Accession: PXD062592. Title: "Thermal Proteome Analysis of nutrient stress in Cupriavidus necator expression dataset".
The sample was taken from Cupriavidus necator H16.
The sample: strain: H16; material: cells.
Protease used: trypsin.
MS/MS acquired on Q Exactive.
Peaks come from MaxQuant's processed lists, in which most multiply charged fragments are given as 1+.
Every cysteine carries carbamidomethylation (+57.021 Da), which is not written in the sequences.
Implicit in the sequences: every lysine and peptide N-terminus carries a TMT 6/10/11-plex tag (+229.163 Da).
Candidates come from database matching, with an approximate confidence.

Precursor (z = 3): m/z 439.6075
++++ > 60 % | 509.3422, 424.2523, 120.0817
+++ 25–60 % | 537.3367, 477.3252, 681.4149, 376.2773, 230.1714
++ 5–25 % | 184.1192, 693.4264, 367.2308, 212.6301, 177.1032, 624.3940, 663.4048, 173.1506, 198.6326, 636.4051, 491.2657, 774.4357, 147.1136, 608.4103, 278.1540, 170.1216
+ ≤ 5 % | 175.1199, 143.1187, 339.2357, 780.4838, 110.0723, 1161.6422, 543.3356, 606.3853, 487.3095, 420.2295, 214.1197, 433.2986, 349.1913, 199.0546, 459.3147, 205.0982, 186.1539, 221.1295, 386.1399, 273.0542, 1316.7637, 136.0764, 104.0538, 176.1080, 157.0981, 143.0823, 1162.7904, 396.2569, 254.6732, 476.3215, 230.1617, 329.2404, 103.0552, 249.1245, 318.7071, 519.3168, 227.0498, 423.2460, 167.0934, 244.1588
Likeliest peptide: HGIVGFTK (confidence 99%)
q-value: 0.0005 | Protein: D-beta-hydroxybutyrate dehydrogenase (hbdH1, Q9X6U2) | Location: 158-165 | Measured neutral mass: 1315.801 Da
Fragment annotation:
ion	m/z
imm H	110.0723
imm F	120.0817
internal-VG	157.0981
internal-GF-28	177.1032
b(1)(2+)	184.1192
internal-GF	205.0982
b(2)(2+)	212.6301
internal-FT-28	221.1295
y(2)-18(2+)	230.1617
whole tag	230.1714
internal-FT	249.1245
b(4)(2+)	318.7071
a(1)	339.2357
b(1)	367.2308
y(1)	376.2773
a(2)	396.2569
b(2)	424.2523
y(2)-18	459.3147
y(2)	477.3252
a(3)	509.3422
b(3)	537.3367
y(3)-18	606.3853
a(4)	608.4103
y(3)	624.3940
b(4)	636.4051
y(4)-18	663.4048
y(4)	681.4149
b(5)	693.4264
y(5)	780.4838